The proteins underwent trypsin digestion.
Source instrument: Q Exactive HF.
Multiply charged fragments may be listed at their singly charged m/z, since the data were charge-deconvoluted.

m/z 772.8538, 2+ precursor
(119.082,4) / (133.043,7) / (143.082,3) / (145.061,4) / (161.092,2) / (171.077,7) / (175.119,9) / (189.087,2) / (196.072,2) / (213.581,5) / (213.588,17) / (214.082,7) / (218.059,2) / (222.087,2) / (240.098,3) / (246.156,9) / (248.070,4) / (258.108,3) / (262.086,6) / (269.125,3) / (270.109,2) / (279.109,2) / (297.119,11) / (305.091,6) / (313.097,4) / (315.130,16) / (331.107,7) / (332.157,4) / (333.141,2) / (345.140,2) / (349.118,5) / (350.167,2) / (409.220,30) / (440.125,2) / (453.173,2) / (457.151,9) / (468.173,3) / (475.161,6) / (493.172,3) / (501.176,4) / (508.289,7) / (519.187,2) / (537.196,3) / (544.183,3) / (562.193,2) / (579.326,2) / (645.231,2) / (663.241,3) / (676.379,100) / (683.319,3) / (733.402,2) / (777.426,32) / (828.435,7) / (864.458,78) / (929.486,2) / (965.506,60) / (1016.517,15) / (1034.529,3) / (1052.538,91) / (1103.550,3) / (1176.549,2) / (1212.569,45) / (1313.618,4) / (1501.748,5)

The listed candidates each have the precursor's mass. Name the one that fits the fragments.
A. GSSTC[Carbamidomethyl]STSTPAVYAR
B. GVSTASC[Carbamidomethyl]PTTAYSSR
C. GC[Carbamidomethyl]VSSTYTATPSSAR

A, that is, GSSTC[Carbamidomethyl]STSTPAVYAR. For the b and y ions, the match counts are 15 for A, 1 for B and 3 for C.

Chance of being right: 99%
Fragment ions: 676.379 [y6], 1052.538 [y10], 864.458 [y8], 965.506 [y9], 1212.569 [y11], 777.426 [y7], 409.220 [y3], 315.130 [b4-H2O], 175.119 [y1], 246.156 [y2], 331.107 [int. STC[Carbamidomethyl]-H2O], 133.043 [imm. C(cam)], 171.077 [int. ST-H2O], 508.289 [y4], 214.082 [b3-H2O], 262.086 [int. TC[Carbamidomethyl]], 475.161 [b5-H2O], 349.118 [int. STC[Carbamidomethyl]], 1313.618 [y12], 145.061 [b2], 248.070 [int. C[Carbamidomethyl]S], 1034.529 [y10-H2O], 663.241 [b7-H2O], 493.172 [b5], 333.141 [b4], 189.087 [int. ST], 562.193 [b6-H2O], 161.092 [int. ST-CO], 579.326 [y5]